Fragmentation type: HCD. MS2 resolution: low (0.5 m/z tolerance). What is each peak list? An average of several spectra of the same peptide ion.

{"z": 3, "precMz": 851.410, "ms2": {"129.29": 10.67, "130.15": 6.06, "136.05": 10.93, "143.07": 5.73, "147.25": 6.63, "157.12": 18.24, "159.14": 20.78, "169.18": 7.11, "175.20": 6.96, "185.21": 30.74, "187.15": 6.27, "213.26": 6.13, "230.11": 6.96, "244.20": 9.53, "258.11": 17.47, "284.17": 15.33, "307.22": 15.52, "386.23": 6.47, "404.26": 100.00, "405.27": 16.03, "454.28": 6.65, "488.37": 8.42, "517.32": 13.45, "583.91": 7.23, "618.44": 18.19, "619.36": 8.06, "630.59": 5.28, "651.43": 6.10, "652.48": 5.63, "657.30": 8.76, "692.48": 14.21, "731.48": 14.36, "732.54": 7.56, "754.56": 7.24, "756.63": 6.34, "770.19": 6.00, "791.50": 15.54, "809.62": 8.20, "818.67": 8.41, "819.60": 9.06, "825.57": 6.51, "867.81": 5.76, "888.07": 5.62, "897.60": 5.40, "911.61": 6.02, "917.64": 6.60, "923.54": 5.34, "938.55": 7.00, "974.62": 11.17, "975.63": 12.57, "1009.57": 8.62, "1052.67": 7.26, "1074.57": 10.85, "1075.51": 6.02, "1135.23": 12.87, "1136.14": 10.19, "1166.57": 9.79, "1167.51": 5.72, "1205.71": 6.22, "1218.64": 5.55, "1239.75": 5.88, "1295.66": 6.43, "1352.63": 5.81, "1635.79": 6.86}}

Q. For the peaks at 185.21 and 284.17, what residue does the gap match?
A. The difference is 98.96, which corresponds to valine (V), residue mass 99.07.

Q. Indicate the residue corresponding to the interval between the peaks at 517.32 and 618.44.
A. Spacing 101.12 -> threonine (T), residue mass 101.05.

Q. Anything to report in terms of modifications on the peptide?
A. Yes, as follows: carbamidomethylation on C22.

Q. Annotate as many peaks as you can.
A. y1 = 147.25; a2 = 157.12; immonium W = 159.14; b2 = 185.21; b3 = 284.17; y2 = 307.22; y3-H2O = 386.23; y3 = 404.26; y3 isotope = 405.27; y4 = 517.32; y5 = 618.44; y5 isotope = 619.36; y6 = 731.48; y6 isotope = 732.54; b16-H2O²⁺ = 809.62; b16²⁺ = 818.67; b17²⁺ = 911.61; y7 = 917.64; y8 = 974.62; b10 = 975.63; b19-H2O²⁺ = 1009.57; b11 = 1074.57; b11 isotope = 1075.51; y20²⁺ = 1135.23; b12 = 1205.71; y10 = 1218.64; b16 = 1635.79

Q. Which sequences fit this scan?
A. SPVPLGTHADVMEDEGWITIPC[Carbamidomethyl]K
Reliability: secure

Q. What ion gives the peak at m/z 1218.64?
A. The ion observed at m/z 1218.64 is y10. It represents the last 10 residues (DEGWITIPCK), charge 1+.